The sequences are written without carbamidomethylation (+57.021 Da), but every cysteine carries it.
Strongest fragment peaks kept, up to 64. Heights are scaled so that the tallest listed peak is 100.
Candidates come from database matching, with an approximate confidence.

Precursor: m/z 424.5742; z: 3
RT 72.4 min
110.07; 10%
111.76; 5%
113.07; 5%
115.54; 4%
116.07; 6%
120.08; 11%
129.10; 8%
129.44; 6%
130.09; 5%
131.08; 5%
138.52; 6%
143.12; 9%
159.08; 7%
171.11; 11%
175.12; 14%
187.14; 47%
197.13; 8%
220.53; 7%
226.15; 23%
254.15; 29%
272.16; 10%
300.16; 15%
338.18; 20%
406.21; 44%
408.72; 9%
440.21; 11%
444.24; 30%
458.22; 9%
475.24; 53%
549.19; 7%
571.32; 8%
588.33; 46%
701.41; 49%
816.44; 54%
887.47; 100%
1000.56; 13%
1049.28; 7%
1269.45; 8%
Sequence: IGTIADLIHYR
How sure: near certain
Mods: none; Elemental formula: C58H94N16O16; Monoisotopic mass: 1270.7034 Da; Mass error: -2.0 ppm; Explained intensity: 69%; Backbone bonds with an ion: 9 of 10; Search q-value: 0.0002
Peak labels: 110.07 = imm H, 131.08 = internal-GT-CO, 143.12 = a2, 159.08 = internal-GT, 171.11 = b2, 175.12 = y1, 254.15 = b3-H2O, 272.16 = b3, 300.16 = internal-IAD, 338.18 = y2, 408.72 = y6^2, 444.24 = y7^2, 458.22 = y3-NH3, 475.24 = y3, 588.33 = y4, 701.41 = y5, 816.44 = y6, 887.47 = y7, 1000.56 = y8

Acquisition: For digestion, trypsin was used. MS2 spectra: HCD, acquired on LTQ Orbitrap.